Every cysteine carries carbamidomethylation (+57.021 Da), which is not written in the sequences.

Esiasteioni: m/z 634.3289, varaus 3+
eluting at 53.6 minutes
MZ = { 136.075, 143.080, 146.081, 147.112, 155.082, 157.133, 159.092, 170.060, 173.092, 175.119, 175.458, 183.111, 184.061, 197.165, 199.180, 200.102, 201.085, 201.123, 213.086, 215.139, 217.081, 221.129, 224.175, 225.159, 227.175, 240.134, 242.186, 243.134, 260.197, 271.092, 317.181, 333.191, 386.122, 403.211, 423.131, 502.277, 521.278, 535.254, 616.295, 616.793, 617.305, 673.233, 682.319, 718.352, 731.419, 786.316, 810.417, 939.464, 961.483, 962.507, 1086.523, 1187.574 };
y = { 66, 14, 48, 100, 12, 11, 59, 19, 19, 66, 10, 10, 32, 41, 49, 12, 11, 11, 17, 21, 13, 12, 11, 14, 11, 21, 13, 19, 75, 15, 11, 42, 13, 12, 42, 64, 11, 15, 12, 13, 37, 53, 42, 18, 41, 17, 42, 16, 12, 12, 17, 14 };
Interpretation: KLIETETFEKFCDLK
Match confidence: 99%
Precursor mass error: -0.2 ppm
Intensity explained: 30%
Backbone bonds with an ion: 9 of 14
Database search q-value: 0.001
Order taken from the database: K1-L2, I3-E6, C12-D13
Explained peaks: 147.112 [y1+], 260.197 [y2+], 535.254 [y4+], 682.319 [y5+], 810.417 [y6+], 939.464 [y7+], 1086.523 [y8+], 1187.574 [y9+], 242.186 [b2+], 962.507 [b8+], 224.175 [b2-H2O+], 225.159 [b2-NH3+], 423.131 [FCD internal]

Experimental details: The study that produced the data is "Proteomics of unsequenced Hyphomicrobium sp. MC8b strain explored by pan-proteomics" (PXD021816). This one is from Hyphomicrobium sp. MC8b. The sample: strain: MC8b; material: cells; medium: mineral minimal medium; time: exponential phase; genome: PRJEB40967. Protease: trypsin. The experiment used Q Exactive HF as its mass spectrometer.